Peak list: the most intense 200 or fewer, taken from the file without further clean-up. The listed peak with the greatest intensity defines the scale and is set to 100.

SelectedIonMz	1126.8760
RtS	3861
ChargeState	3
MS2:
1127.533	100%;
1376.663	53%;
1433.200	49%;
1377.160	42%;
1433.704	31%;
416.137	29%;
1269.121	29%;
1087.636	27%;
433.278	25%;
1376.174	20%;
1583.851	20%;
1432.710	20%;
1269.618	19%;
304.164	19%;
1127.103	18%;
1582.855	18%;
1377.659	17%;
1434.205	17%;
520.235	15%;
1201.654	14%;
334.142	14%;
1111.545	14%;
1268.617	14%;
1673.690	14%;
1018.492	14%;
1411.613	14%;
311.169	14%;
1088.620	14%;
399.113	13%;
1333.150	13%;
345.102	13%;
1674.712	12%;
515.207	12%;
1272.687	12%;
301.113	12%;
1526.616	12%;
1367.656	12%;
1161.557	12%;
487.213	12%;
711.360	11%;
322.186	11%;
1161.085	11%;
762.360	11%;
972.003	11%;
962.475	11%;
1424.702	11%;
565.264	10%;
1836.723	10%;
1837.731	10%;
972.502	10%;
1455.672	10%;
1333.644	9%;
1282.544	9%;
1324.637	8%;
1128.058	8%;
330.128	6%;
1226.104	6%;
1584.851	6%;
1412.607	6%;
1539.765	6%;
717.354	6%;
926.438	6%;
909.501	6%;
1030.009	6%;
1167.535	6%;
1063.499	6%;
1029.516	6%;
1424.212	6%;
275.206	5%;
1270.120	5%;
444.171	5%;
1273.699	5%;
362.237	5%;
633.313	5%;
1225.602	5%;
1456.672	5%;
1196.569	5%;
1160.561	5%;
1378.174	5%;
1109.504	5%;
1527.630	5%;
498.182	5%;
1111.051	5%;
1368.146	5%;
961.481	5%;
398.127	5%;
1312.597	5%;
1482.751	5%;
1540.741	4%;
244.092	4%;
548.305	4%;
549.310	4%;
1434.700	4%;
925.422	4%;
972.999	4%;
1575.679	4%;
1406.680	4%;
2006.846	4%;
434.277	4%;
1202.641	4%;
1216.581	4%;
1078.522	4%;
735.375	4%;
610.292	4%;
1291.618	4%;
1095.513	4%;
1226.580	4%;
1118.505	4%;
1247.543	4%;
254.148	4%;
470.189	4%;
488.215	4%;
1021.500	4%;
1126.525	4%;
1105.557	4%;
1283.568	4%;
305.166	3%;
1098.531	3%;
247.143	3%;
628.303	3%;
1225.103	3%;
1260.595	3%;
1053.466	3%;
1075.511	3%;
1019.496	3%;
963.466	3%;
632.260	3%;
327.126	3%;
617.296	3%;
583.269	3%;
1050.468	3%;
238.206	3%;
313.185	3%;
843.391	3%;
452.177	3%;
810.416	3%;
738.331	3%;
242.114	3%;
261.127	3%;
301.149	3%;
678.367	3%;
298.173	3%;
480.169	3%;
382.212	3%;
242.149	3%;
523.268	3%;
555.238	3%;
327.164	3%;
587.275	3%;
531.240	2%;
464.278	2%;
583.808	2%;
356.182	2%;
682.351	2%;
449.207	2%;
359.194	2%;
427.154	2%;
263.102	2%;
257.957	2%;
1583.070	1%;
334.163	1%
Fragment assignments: 275.206 y2 | 301.113 b3 | 304.164 int VFG | 305.166 int VFG 13C | 330.128 int DDV | 345.102 int NDD | 356.182 y6^2 | 362.237 y3 | 398.127 b4-H2O | 399.113 b4-NH3 | 416.137 b4 | 433.278 y4 | 434.277 y4 13C | 444.171 int NDDV | 487.213 a5 | 488.215 a5 13C | 498.182 b5-NH3 | 515.207 b5 | 548.305 y5 | 610.292 b6-H2O | 628.303 b6 | 711.360 y6 | 843.391 b8 | 909.501 y8 | 972.003 y17^2 | 972.502 y17^2 13C | 972.999 y17^2 13C2 | 1029.516 y18^2 | 1030.009 y18^2 13C | 1111.051 y19^2 | 1160.561 y20^2 | 1216.581 y21-NH3^2 | 1225.103 y21^2 | 1225.602 y21^2 13C | 1226.104 y21^2 13C2 | 1226.580 b22-H2O^2 | 1268.617 y22^2 | 1269.121 y22^2 13C | 1269.618 y22^2 13C2 | 1270.120 y22^2 13C3 | 1324.637 y12-H2O | 1367.656 y24-NH3^2 | 1368.146 y24-NH3^2 13C | 1376.174 y24^2 | 1424.212 y25-NH3^2 | 1424.702 y13-NH3 | 1432.710 y25^2 | 1433.200 y25^2 13C | 1433.704 y25^2 13C2 | 1434.205 y25^2 13C3 | 1539.765 y27^2
Top hit: ANDDVLSQSEVYDFTRPVFGNDVVYDASKK (firm)
PTMs: none
Formula: C149H224N38O52
Calculated monoisotopic mass: 3377.6052 Da
Bonds covered: 16 of 29

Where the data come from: Sample from Phaeodactylum tricornutum. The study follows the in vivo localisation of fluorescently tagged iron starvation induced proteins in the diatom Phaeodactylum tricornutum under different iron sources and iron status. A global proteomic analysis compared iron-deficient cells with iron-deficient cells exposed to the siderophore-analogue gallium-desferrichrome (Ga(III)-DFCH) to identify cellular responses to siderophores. Cells grown in Mf medium, then 3 days iron-deficient ± 1 µM Ga(III)-DFCH; sonication with digitonin, acetone precipitation, trypsin digestion, ZipTip desalting; nanoLC C18 50 cm, 2 h gradient, Q Exactive Plus, HCD Top20 DDA. The sample: material: cells. The proteins were cleaved with trypsin. Analysis was carried out on Q Exactive Plus.